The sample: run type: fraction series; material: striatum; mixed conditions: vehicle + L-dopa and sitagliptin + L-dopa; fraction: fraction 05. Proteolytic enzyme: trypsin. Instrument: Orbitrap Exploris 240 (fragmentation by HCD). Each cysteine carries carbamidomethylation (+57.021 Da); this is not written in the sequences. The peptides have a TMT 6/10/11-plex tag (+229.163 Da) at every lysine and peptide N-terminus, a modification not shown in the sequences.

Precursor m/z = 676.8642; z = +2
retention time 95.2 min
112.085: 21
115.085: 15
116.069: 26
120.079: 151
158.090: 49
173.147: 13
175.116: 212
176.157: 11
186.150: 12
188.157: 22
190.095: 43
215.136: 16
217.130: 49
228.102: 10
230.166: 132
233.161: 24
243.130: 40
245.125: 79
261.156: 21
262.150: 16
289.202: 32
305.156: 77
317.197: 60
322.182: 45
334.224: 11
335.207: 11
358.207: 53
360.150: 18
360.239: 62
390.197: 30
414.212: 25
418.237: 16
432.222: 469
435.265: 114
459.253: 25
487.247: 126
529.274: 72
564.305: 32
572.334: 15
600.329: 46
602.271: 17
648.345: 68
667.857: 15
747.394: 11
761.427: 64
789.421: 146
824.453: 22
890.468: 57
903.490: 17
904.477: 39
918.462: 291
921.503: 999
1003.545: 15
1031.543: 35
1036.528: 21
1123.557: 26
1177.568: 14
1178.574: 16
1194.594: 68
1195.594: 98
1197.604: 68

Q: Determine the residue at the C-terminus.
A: R, that is, arginine.

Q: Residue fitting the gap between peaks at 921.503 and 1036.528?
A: The residue matching the gap of 115.025 is aspartate (D), residue mass 115.027.

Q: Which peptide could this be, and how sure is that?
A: SDPFLEIFR
Confidence: 99%
Runners-up: none

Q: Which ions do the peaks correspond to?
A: 175.12 = y1, 322.18 = y2, 435.27 = y3, 564.31 = y4, 824.45 = y6, 921.50 = y7, 1036.53 = y8, 317.20 = b1, 432.22 = b2, 529.27 = b3, 789.42 = b5, 918.46 = b6, 1031.54 = b7, 158.09 = y1-NH3, 305.16 = y2-NH3, 418.24 = y3-NH3, 903.49 = y7-H2O, 904.48 = y7-NH3, 414.21 = b2-H2O, 289.20 = a1, 761.43 = a5, 890.47 = a6, 1003.55 = a7, 667.86 = prec-H2O++, 215.14 = int. LE-CO, 217.13 = int. PF-CO, 233.16 = int. FL-CO, 243.13 = int. LE, 245.13 = int. PF, 261.16 = int. FL, 358.21 = int. PFL, 360.15 = int. DPF, 390.20 = int. FLE, 487.25 = int. PFLE, 600.33 = int. PFLEI, 747.39 = int. PFLEIF, 112.09 = imm(R-NH3), 120.08 = imm(F), 230.17 = intact tag

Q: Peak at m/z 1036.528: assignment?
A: Peak at m/z 1036.528, assigned y8: the last 8 residues (DPFLEIFR), charge 1+.

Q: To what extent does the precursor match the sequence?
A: The expected m/z is 676.8742, making the error -14.8 ppm.